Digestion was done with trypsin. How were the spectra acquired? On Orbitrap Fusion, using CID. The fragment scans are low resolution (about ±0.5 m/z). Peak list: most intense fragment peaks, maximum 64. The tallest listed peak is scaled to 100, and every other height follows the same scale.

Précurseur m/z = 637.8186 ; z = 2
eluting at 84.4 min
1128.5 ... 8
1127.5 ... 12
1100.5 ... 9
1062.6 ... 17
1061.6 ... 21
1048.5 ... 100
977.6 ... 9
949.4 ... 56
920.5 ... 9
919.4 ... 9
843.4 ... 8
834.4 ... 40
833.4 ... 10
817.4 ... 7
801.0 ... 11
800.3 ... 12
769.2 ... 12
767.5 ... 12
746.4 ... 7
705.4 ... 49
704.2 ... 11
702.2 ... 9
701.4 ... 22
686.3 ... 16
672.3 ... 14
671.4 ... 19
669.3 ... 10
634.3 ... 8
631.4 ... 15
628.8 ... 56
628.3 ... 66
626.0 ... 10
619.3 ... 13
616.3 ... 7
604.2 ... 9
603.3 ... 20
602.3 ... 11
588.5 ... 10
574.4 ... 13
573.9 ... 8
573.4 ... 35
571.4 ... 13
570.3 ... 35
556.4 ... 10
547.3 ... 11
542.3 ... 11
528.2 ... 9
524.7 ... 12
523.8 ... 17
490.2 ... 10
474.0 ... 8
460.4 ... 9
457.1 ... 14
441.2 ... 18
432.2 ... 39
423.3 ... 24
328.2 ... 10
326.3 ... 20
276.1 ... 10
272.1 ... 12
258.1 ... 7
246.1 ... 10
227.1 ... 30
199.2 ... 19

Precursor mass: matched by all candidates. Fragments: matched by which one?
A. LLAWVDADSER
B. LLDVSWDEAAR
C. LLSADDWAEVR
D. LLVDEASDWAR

Answer: D
The b and y ions that match come to 6 for A, 8 for B, 6 for C and 15 for D.

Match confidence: 99%
Peak identities:
| m/z | ion |
|---|---|
| 246.1 | y2 |
| 432.2 | y3 |
| 547.3 | y4 |
| 634.3 | y5 |
| 705.4 | y6 |
| 834.4 | y7 |
| 949.4 | y8 |
| 1048.5 | y9 |
| 227.1 | b2 |
| 326.3 | b3 |
| 441.2 | b4 |
| 570.3 | b5 |
| 843.4 | b8 |
| 1100.5 | b10 |
| 616.3 | y5-18 |
| 817.4 | y7-17 |
| 423.3 | b4-18 |
| 199.2 | a2 |
| 542.3 | a5 |
| 628.3 | precursor-18^2 |
| 571.4 | b5 M+1 |